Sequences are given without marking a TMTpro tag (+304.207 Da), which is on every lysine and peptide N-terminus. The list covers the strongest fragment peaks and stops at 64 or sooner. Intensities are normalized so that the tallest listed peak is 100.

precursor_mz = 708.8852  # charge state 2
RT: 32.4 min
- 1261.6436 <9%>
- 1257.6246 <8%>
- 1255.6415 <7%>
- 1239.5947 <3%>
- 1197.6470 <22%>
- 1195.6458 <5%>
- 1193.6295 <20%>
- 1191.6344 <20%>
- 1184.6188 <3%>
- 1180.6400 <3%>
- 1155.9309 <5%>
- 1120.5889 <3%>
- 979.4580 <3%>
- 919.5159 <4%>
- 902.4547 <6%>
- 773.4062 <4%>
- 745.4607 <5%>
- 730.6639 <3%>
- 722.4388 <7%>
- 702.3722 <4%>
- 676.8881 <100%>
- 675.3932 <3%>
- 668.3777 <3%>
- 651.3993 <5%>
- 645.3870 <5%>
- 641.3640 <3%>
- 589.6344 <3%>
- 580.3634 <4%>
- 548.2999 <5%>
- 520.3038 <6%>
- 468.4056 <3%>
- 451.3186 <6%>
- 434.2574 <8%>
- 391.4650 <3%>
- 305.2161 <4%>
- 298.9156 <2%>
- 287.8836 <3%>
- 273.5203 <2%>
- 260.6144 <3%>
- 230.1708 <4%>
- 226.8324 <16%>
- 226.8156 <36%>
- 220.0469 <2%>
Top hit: ENM[Oxidation]AAEK
Confidence in the match: 90%
Close rivals: none close
Formula: C47[13C]14H103N11[15N]4O20S | Calculated mass: 1415.7576 Da | Mass error: -1.2 ppm | Intensity explained: 44% | Stretches of unproven order: none
Labelled peaks: 676.89 (parent-CH4SO 2+), 434.26 (b1), 722.44 (y4), 520.30 (a2), 902.45 (b6-CH4SO), 451.32 (y1), 651.40 (y3), 548.30 (b2), 919.52 (y6-CH4SO), 580.36 (y2), 773.41 (b5-CH4SO), 305.22 (whole tag), 702.37 (b4-CH4SO)

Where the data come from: The proteins had been digested by trypsin. Measured on Orbitrap Fusion Lumos.